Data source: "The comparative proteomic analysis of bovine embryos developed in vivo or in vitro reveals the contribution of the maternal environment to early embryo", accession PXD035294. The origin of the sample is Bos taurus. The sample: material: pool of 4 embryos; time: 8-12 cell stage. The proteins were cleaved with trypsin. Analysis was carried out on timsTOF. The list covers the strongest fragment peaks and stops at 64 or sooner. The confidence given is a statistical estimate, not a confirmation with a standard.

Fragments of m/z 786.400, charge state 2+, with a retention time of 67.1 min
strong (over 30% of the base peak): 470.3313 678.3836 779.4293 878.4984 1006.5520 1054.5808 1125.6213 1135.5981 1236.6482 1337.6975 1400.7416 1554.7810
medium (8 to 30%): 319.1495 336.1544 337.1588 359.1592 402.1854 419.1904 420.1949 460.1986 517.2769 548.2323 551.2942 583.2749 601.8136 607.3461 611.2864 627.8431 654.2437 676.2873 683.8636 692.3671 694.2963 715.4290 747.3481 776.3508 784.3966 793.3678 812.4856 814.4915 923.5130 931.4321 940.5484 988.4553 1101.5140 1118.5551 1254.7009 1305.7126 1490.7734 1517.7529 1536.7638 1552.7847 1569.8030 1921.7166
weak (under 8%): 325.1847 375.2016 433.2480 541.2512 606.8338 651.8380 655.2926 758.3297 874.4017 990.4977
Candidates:
* SFTTEQVTAM(ox)LLSK	firm
Mods: oxidation on M10 | Chemical formula: C68H114N16O24S | Calculated monoisotopic mass: 1570.7913 Da | Bond coverage: 8 of 13 | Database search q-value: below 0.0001 | Protein: Heat shock 70 kDa protein 4 (HSPA4, E1BBY7) | Residues: 111-124 | Species: Bos taurus | Order not shown by the fragments: S1-F2, M10-K14
Peak assignments:
336.15 → b3
419.19 → b4-18
460.20 → TTEQ internal
548.23 → b5-18
607.35 → y5
676.29 → b6-18
678.38 → y6
694.30 → b6
715.43 → y7-64
776.35 → b7-17
779.43 → y7
793.37 → b7
878.50 → y8
1006.55 → y9
1135.60 → y10
1236.65 → y11
1337.70 → y12
Probable co-eluting peptide: AVFQANQDNLPILK, 2+, precursor 785.93. Ions: y4 470.33, b5 517.28, y7 812.49, b8 874.40, y8 940.55, y9 1054.58, y10 1125.62, y12 1400.74